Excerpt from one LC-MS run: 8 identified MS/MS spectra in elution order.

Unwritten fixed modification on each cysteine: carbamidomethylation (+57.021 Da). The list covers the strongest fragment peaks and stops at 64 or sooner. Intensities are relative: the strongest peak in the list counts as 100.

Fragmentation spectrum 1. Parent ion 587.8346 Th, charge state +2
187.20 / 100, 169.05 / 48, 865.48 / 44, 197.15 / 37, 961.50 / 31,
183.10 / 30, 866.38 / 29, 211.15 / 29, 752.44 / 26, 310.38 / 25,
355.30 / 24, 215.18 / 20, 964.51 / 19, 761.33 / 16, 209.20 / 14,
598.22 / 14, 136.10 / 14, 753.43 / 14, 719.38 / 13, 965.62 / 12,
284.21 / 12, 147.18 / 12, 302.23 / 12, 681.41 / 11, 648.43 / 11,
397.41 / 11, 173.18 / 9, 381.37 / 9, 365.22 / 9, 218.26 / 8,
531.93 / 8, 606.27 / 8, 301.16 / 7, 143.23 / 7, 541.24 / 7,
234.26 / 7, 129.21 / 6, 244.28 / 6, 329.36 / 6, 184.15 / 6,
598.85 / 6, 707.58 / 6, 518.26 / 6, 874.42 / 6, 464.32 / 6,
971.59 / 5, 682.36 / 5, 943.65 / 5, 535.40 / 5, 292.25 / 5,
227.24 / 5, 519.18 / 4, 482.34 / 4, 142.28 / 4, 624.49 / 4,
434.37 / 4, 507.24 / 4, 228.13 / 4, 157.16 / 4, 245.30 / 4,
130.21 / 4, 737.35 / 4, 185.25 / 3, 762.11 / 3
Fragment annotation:
- y1+, 147.18
- y2+, 218.26
- y3+, 355.30
- y4+, 518.26
- y5+, 681.41
- y6+, 752.44
- y7+, 865.48
- y8+, 964.51
- b2+, 211.15
- b3+, 310.38
- y1-H2O+, 129.21
- b3-H2O+, 292.25
- a2+, 183.10
- immonium Y, 136.10
- y5+ isotope, 682.36
- y6+ isotope, 753.43
- y7+ isotope, 866.38
- y8+ isotope, 965.62
Match: LPVLAYYHAK
Confidence: confident
Competing matches: -

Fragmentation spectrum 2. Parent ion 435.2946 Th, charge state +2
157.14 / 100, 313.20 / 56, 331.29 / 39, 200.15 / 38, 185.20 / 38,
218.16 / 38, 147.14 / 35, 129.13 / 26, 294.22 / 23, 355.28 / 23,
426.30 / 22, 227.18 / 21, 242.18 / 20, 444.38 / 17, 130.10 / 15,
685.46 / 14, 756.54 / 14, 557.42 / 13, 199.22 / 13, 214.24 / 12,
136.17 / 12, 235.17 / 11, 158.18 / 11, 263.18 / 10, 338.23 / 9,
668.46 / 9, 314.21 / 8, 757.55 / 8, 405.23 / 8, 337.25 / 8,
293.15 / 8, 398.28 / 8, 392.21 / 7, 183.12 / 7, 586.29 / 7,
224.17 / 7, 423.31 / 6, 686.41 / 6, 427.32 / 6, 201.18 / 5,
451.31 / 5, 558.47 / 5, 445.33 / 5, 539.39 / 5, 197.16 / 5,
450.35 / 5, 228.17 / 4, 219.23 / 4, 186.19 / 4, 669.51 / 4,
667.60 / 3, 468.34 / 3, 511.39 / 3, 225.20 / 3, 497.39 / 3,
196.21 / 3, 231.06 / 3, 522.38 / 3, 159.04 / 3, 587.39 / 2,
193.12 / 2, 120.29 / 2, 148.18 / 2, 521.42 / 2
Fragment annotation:
- y1+, 147.14
- y2+, 218.16
- y3+, 331.29
- y4+, 444.38
- y5+, 557.42
- y6+, 685.46
- y7+, 756.54
- b2+, 185.20
- b3+, 313.20
- b5+, 539.39
- y1-H2O+, 129.13
- y2-H2O+, 200.15
- y6-NH3+, 668.46
- b5-H2O+, 521.42
- b5-NH3+, 522.38
- a2+, 157.14
- a4+, 398.28
- a5+, 511.39
- y4+ isotope, 445.33
- y5+ isotope, 558.47
- y6-NH3+ isotope, 669.51
- y6+ isotope, 686.41
- y7+ isotope, 757.55
Match: IAQLIIAK
Confidence: confident
Competing matches: -

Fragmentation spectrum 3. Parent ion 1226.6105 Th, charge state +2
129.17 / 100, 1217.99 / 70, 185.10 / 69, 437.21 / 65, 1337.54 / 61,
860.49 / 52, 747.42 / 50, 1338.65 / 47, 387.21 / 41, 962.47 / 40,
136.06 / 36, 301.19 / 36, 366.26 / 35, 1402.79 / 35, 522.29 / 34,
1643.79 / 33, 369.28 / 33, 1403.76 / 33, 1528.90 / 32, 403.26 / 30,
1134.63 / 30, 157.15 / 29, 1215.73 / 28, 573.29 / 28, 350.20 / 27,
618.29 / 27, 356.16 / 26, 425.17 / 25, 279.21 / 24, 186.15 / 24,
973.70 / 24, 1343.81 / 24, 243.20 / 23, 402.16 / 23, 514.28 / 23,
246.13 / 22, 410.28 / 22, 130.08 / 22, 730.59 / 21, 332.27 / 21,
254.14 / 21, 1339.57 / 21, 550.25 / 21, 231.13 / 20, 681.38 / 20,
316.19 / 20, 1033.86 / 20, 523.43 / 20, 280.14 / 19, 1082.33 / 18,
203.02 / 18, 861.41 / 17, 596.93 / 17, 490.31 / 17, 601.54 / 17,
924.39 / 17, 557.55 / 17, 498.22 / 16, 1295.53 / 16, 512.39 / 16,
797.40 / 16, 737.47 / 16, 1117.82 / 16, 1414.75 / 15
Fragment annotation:
- y2+, 246.13
- y3+, 402.16
- y5+, 618.29
- y6+, 747.42
- y7+, 860.49
- y8+, 973.70
- y10+, 1215.73
- y11+, 1343.81
- y12+, 1414.75
- y13+, 1528.90
- y14+, 1643.79
- y17++, 1033.86
- y19++, 1134.63
- b2+, 185.10
- b4+, 387.21
- b5+, 550.25
- b6+, 681.38
- b8+, 924.39
- y1-H2O+, 129.17
- y4-NH3+, 514.28
- b3-H2O+, 254.14
- b4-H2O+, 369.28
- a2+, 157.15
- a5+, 522.29
- parent-H2O++, 1217.99
- immonium Y, 136.06
- y7+ isotope, 861.41
Match: AISDYMKDNAQNQLLESERVK
Confidence: confident
Competing matches: -

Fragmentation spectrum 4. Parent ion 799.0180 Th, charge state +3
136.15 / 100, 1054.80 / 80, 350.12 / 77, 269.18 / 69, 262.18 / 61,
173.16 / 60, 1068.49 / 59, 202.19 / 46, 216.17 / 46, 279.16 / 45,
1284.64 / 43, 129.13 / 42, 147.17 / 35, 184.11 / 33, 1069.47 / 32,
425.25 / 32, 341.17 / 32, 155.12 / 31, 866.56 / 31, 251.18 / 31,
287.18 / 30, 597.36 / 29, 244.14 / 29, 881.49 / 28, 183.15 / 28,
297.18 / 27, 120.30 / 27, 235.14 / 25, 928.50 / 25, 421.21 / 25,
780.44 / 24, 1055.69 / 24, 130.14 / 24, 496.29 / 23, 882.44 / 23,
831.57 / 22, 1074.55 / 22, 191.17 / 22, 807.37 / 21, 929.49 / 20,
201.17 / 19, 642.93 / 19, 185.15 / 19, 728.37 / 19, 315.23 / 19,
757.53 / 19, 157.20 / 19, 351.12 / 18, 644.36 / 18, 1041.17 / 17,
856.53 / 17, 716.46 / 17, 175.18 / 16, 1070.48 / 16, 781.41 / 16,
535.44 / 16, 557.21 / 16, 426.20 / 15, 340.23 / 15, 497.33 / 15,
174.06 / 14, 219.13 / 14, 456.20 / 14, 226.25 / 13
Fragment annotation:
- y1+, 147.17
- y2+, 262.18
- y3+, 425.25
- y4+, 496.29
- y5+, 597.36
- y6+, 728.37
- y7+, 856.53
- y11+, 1284.64
- y11++, 642.93
- y13++, 757.53
- y15++, 866.56
- y18++, 1041.17
- b3+, 202.19
- b4+, 315.23
- b6++, 251.18
- y1-H2O+, 129.13
- y2-H2O+, 244.14
- b3-H2O+, 184.11
- b4-H2O+, 297.18
- a4+, 287.18
- immonium Y, 136.15
Match: GGSIADYAFNDSDPEKMTAYDK
Confidence: confident
Competing matches: -

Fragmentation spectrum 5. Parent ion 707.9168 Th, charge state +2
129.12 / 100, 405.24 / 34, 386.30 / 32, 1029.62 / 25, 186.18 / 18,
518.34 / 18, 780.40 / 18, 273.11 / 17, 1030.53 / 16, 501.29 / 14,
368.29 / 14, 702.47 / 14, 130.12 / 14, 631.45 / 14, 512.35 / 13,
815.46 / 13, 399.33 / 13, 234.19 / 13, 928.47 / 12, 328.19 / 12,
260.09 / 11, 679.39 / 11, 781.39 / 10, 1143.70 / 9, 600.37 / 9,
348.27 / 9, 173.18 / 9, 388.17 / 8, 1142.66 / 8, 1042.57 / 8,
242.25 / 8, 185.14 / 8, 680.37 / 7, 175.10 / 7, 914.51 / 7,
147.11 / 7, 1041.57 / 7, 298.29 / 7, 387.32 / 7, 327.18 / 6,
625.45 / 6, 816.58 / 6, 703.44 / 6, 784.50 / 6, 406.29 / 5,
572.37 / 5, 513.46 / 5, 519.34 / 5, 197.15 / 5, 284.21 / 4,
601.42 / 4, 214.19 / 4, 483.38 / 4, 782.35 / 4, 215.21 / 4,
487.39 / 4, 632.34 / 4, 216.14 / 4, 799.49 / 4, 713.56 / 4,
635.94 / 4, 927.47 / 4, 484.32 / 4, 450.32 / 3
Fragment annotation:
- y1+, 147.11
- y2+, 234.19
- y3+, 348.27
- y4+, 405.24
- y5+, 518.34
- y6+, 631.45
- y7+, 702.47
- y8+, 815.46
- y9+, 914.51
- y10+, 1029.62
- y11+, 1142.66
- y12++, 635.94
- b3+, 273.11
- b4+, 386.30
- b5+, 501.29
- b6+, 600.37
- b7+, 713.56
- b8+, 784.50
- y1-H2O+, 129.12
- y4-NH3+, 388.17
- y8-H2O++, 399.33
- b4-H2O+, 368.29
- b5-H2O+, 483.38
- a6+, 572.37
- y4+ isotope, 406.29
- y5+ isotope, 519.34
- b6+ isotope, 601.42
- y6+ isotope, 632.34
- y7+ isotope, 703.44
- y8+ isotope, 816.58
- y10+ isotope, 1030.53
Match: SGKIDVLALIGNSK
Confidence: confident
Competing matches: -

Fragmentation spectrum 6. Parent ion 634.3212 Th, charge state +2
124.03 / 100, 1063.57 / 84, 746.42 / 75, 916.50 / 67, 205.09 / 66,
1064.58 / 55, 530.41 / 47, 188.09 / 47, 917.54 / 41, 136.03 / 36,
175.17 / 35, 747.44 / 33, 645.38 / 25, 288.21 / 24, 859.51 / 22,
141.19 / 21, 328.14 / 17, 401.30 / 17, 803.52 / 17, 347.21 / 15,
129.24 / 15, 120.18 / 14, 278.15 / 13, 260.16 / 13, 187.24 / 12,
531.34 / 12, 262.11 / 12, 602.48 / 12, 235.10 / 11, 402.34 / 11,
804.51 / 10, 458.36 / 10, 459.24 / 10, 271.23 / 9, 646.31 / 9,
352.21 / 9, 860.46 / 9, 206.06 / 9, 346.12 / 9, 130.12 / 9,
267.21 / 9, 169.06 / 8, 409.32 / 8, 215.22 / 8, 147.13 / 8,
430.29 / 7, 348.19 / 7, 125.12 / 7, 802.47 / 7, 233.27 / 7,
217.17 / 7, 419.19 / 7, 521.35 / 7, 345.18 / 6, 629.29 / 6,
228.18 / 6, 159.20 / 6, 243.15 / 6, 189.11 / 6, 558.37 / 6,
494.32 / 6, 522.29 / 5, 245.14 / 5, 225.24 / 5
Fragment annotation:
- y1+, 175.17
- y2+, 288.21
- y3+, 401.30
- y4+, 530.41
- y5+, 645.38
- y6+, 746.42
- y7+, 859.51
- y7++, 430.29
- y8+, 916.50
- y9+, 1063.57
- b2+, 205.09
- b3+, 352.21
- b4+, 409.32
- b5+, 522.29
- y2-NH3+, 271.23
- a5+, 494.32
- immonium F, 120.18
- y4+ isotope, 531.34
- y5+ isotope, 646.31
- y6+ isotope, 747.44
- y7+ isotope, 860.46
- y8+ isotope, 917.54
- y9+ isotope, 1064.58
Match: GM[+15.9949]FGITDELIR
Confidence: confident
Competing matches: -

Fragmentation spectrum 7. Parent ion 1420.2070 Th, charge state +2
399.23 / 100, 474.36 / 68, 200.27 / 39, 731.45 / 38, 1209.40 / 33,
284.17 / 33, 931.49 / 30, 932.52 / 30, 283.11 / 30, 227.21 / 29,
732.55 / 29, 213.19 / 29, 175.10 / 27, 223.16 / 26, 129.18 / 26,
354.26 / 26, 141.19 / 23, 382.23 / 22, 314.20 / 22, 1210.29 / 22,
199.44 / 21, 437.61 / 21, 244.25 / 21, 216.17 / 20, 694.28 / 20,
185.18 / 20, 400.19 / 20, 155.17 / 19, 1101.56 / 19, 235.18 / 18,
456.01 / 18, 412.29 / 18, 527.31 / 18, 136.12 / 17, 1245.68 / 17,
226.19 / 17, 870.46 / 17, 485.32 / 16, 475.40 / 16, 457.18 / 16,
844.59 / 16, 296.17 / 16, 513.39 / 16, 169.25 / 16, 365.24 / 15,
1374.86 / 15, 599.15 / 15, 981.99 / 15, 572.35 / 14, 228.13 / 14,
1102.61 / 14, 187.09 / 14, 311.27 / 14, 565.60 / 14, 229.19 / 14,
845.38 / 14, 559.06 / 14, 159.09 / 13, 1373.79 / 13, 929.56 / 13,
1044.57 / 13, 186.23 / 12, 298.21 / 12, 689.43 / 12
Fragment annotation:
- y1+, 175.10
- y4+, 474.36
- y7+, 731.45
- y8+, 844.59
- y9+, 931.49
- y10+, 1044.57
- y11+, 1101.56
- y14+, 1373.79
- a2+, 200.27
- a4+, 412.29
- y4+ isotope, 475.40
- y11+ isotope, 1102.61
Match: NLPDADPESGLGSNVGSQGLSIGSLPTTR
Confidence: fairly confident
Competing matches: -

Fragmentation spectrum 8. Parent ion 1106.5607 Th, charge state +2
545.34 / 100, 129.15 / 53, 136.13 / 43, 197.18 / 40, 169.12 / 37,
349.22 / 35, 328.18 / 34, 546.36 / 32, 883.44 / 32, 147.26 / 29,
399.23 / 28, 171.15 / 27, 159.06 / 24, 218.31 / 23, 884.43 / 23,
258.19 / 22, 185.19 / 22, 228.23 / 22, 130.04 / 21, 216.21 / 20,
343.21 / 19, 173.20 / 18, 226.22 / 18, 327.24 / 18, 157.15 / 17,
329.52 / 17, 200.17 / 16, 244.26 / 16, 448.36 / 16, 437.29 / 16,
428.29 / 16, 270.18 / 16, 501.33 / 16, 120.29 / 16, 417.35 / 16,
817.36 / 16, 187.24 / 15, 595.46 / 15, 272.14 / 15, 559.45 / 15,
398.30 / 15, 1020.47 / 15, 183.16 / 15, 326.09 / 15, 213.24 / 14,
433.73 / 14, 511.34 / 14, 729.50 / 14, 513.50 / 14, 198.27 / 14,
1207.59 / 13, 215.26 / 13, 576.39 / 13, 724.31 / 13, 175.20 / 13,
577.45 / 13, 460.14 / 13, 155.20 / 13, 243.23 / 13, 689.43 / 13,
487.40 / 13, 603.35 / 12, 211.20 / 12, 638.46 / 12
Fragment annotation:
- y1+, 147.26
- y2+, 218.31
- y3+, 349.22
- y4+, 448.36
- y5+, 545.34
- y7+, 729.50
- b2+, 159.06
- b3+, 258.19
- b5+, 501.33
- b11+, 1207.59
- y1-H2O+, 129.15
- y2-H2O+, 200.17
- immonium Y, 136.13
- y5+ isotope, 546.36
Match: SAVQDFKNEMGYIAIPVMAK
Confidence: confident
Competing matches: -

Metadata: Biological source: Flavobacterium sp. 316. The study asks how rhizosphere Flavobacterium acquire phosphorus. The model strain Flavobacterium johnsoniae DSM2064 was grown in triplicate cultures in minimal medium with replete or deplete phosphate, and proteins were analysed by label-free shotgun proteomics. The sample: strain: DSM2064 (UW101); treatment: phosphate deplete; dose: 50 µM KH2PO4; medium: Minimal A medium with glucose. Peptides were produced with trypsin as the protease. The data come from Orbitrap Fusion ETD. Low-resolution MS/MS; allow 0.5 m/z on fragment masses.